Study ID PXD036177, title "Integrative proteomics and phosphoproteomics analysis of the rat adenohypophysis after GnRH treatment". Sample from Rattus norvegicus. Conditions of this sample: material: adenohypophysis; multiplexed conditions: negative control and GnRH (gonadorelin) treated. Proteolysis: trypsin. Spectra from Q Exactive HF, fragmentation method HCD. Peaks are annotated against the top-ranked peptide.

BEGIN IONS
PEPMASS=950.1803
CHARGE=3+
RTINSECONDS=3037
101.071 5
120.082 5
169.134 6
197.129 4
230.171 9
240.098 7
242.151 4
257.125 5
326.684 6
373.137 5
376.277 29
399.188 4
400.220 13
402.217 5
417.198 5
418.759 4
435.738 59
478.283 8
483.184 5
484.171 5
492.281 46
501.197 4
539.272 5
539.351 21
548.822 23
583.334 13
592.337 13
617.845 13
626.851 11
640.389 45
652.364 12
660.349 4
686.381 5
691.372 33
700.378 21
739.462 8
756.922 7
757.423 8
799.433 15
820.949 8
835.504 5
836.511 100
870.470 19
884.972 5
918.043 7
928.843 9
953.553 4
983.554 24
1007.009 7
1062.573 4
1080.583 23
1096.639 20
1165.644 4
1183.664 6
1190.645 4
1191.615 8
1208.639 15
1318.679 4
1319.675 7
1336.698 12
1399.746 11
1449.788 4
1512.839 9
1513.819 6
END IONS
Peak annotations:
836.511  y5+
435.738  b6++
492.281  b7++
640.389  y3+
691.372  b11-H2O++
376.277  y1+
983.554  b7+
1080.583  y7+
548.822  b8++
700.378  b11++
1096.639  b8+
870.470  b6+
1208.639  y8+
799.433  b5+
583.334  b9-H2O++
400.220  b5++
592.337  b9++
1336.698  y9+
652.364  b4+
1399.746  b11+
626.851  b10-H2O++
230.171  whole tag
1512.839  b12+
757.423  b12++ iso1
820.949  b13++
739.462  y4+
1191.615  y8-NH3+
1319.675  y9-NH3+
1007.009  b16++
756.922  b12++
326.684  b4++
169.134  internal PV-CO
1183.664  b9+
101.071  imm. Q
120.082  imm. F
884.972  b14++
402.217  b2+
417.198  internal LSSE
257.125  internal QQ
373.137  internal QED
1449.788  y10+
197.129  internal PV
242.151  internal IQ
1318.679  y9-H2O+
501.197  internal QQED
1062.573  y7-H2O+
418.759  y5++
Assignment: [TMT6plex]-GDHLFALLSSEIQQEDPVTYK[TMT6plex]
Confidence in the match: 99%
Elemental formula: C123[13C]8H204N28[15N]2O40; Calculated monoisotopic mass: 2847.5060 Da; Matched intensity: 86%; Bond coverage: 15 of 20; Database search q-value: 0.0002; Protein match: RNA helicase (Mov10, A6K3P8); Taxon: Rattus norvegicus